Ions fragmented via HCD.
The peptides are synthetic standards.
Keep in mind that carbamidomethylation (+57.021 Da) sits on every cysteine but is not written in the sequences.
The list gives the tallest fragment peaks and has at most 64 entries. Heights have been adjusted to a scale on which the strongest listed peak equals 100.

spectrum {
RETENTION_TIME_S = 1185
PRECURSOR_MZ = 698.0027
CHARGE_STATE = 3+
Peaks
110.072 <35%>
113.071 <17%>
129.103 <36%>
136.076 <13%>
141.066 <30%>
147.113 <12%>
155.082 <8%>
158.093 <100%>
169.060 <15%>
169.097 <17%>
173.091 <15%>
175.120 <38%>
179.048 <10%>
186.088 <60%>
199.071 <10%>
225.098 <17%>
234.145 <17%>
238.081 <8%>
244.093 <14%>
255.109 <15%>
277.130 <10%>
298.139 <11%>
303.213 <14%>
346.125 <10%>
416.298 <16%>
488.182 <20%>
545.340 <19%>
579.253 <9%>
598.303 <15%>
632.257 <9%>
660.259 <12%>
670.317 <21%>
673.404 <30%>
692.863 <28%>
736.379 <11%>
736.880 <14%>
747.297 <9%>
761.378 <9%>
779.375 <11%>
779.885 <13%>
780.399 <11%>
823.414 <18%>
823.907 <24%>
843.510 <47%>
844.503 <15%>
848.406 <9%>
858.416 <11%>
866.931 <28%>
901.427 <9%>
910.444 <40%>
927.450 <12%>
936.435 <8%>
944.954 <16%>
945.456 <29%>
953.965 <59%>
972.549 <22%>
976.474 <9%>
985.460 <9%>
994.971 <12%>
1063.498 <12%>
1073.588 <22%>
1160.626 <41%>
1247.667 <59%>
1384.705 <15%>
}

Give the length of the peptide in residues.
Its length is 20 residues.

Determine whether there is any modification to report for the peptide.
Negative.

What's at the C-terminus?
Arginine, written R.

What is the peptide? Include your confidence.
NASSSSSSHSSTEGLQELKR (99%)

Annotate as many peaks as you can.
175.120 -> y(1); 303.213 -> y(2); 416.298 -> y(3); 545.340 -> y(4); 673.404 -> y(5); 843.510 -> y(7); 972.549 -> y(8); 1073.588 -> y(9); 1160.626 -> y(10); 1247.667 -> y(11); 1384.705 -> y(12); 692.863 -> y(12)(2+); 736.379 -> y(13)(2+); 779.885 -> y(14)(2+); 823.414 -> y(15)(2+); 866.931 -> y(16)(2+); 910.444 -> y(17)(2+); 953.965 -> y(18)(2+); 186.088 -> b(2); 858.416 -> y(16)-NH3(2+); 901.427 -> y(17)-H2O(2+); 944.954 -> y(18)-H2O(2+); 945.456 -> y(18)-NH3(2+); 169.060 -> b(2)-NH3; 255.109 -> b(3)-H2O; 158.093 -> a(2); 225.098 -> SH internal; 110.072 -> imm(H); 736.880 -> y(13)(2+) 13C

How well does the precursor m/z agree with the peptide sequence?
m/z calculated: 698.0016. Resulting error: +1.6 ppm.